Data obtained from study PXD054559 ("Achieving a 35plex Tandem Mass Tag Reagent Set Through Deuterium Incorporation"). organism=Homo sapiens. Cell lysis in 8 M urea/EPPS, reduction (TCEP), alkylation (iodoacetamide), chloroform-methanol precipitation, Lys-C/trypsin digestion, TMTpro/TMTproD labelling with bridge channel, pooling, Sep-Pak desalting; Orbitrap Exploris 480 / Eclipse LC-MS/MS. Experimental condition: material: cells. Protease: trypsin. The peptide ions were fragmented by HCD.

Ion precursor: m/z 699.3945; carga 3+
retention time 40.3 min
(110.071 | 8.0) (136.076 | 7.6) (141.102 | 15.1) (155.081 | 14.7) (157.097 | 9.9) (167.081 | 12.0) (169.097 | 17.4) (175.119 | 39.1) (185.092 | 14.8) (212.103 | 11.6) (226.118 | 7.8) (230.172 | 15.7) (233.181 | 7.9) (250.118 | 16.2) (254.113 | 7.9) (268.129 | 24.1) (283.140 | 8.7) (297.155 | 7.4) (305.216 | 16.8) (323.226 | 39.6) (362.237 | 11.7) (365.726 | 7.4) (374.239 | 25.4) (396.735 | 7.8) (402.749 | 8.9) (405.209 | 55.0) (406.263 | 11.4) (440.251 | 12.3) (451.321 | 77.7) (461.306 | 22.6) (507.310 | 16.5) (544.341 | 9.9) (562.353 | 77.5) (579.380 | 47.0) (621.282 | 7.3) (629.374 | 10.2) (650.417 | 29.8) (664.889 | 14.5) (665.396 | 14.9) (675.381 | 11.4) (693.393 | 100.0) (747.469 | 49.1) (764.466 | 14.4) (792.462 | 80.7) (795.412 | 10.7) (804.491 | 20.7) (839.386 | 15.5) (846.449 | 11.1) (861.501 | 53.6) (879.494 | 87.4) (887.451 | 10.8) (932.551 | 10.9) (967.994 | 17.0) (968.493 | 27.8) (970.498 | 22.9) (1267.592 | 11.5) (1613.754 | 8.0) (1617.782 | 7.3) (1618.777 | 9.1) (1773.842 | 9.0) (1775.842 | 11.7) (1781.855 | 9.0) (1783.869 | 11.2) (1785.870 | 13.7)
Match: [TMTpro]-GVTMVSPSTAGGPAQK[TMTpro] [very strong, 99%]
Formula: C78[13C]14H156N20[15N]4O28S
Calculated mass: 2095.1593 Da
Precursor error: +1.1 ppm
Intensity explained: 60%
Protein match: E3 ubiquitin-protein ligase SH3RF1 (SH3RF1, Q7Z6J0)
Residues: 527-542
Organism: Homo sapiens
Ion assignments: int(PA-CO) 141.10 | int(GP) 155.08 | int(SP-CO) 157.10 | int(SP-H2O) 167.08 | int(PA) 169.10 | int(SP) 185.09 | int(GGP) 212.10 | int(GPA) 226.12 | int(AGGP) 283.14 | int(PAQ) 297.16 | intact tag 305.22 | b1 362.24 | y4-NH3++ 365.73 | y4++ 374.24 | y5++ 402.75 | y1 451.32 | b2 461.31 | b3-H2O 544.34 | b3 562.35 | y2 579.38 | y3 650.42 | a4 665.40 | b4-H2O 675.38 | b4 693.39 | y4 747.47 | a5 764.47 | b5 792.46 | y5 804.49 | b6 879.49 | y7 932.55